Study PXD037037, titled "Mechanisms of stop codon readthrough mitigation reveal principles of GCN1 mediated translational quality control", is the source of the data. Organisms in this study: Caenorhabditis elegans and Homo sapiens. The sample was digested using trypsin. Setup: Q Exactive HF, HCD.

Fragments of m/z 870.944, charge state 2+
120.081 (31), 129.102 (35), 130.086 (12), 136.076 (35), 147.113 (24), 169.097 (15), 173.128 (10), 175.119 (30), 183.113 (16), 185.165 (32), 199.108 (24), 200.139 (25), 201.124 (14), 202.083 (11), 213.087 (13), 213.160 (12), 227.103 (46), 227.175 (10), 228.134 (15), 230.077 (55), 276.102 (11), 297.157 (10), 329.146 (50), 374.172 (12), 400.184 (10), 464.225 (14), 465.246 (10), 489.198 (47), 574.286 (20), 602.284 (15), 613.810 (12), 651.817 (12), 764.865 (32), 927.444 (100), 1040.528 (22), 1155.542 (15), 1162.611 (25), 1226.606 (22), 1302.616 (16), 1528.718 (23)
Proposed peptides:
#1 VIPEFDLPGHTSSWR, fairly confident, 90%
Modified residues: none; Elemental formula: C80H117N21O23; Calculated mass: 1739.8631 Da; Backbone bonds with an ion: 5 of 14; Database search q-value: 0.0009; Source protein: Beta-hexosaminidase A (hex-1, Q22492); Location: 255-269; Organism: Caenorhabditis elegans; Observed mass: 1739.873 Da; Residues the ladder does not order: V1-I2, P3-E4, F5-D6, P8-W14
Annotated peaks: 927.44 y8, 489.20 int PEFD, 764.87 y13²⁺, 185.17 a2, 120.08 imm F, 175.12 y1, 1528.72 y13, 1040.53 y9, 1302.62 y11, 602.28 int PEFDL, 464.23 y8²⁺, 374.17 int PEF, 651.82 y11²⁺, 213.16 b2